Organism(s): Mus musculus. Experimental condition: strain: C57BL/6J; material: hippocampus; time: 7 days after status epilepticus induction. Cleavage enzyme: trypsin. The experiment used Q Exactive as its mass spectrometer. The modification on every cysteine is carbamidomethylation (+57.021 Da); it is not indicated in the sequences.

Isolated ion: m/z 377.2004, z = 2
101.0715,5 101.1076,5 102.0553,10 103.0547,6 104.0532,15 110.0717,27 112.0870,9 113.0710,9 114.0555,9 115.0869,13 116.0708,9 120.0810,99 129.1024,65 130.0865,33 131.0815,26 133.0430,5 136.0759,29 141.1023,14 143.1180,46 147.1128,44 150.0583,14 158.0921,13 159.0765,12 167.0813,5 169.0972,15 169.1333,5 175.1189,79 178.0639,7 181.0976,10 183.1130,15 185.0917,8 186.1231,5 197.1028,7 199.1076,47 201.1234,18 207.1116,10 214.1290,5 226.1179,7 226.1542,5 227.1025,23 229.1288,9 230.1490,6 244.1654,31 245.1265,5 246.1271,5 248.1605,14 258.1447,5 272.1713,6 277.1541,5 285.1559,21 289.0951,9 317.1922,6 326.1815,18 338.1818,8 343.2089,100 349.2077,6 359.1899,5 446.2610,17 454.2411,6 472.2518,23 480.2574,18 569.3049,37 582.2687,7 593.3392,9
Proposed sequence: (ac)-AAPEPAR (prob. 0.90)
Modifications: acetylation on the N-terminus | Theoretical neutral mass: 752.3817 Da | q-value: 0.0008 | Protein match: Serine/threonine-protein phosphatase 2B catalytic subunit beta isoform (Ppp3cb, P48453) | Residues: 2-8 | Taxon: Mus musculus | Neutral mass: 752.386 Da
Annotation:
| m/z | ion |
|---|---|
| 102.0553 | imm(E) |
| 112.0870 | imm(R-17) |
| 114.0555 | b(1) |
| 158.0921 | y(1)-17 |
| 167.0813 | b(2)-18 |
| 175.1189 | y(1) |
| 185.0917 | b(2) |
| 229.1288 | y(2)-17 |
| 285.1559 | y(5)^2+ |
| 326.1815 | y(3)-17 |
| 343.2089 | y(3) |
| 454.2411 | y(4)-18 |
| 472.2518 | y(4) |
| 569.3049 | y(5) |